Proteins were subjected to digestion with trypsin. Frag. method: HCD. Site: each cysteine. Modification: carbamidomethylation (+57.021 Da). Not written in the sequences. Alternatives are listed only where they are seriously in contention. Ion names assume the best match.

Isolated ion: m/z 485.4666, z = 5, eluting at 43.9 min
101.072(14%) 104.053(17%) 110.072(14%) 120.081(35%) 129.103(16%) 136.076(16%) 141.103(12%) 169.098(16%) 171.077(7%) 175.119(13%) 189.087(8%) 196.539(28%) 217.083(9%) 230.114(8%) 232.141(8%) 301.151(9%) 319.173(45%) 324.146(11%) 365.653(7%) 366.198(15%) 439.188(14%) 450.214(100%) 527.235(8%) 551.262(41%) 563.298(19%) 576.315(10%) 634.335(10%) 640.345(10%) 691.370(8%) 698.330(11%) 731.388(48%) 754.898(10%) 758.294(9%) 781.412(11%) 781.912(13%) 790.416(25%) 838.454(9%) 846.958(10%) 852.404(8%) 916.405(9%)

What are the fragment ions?
immonium Q (101.072) | immonium M (104.053) | immonium H (110.072) | immonium Y (136.076) | internal PA-CO (141.103) | internal PA (169.098) | y1 (175.119) | internal QT (230.114) | y2 (232.141) | internal TQA (301.151) | y3 (319.173) | y7²⁺ (366.198) | y4 (450.214) | y5 (563.298) | b10²⁺ (576.315) | y6 (634.335) | b11²⁺ (640.345) | y7 (731.388) | b13²⁺ (754.898) | b14-H2O²⁺ (781.412) | b14-H2O²⁺ isotope (781.912) | b14²⁺ (790.416) | b15²⁺ (846.958)

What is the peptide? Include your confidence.
KHGYEKPTPIQTQAIPAIMSGR (prob. 99%)

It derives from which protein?
Probable ATP-dependent RNA helicase DDX46 (DDX46, Q7L014), residues 389 to 410.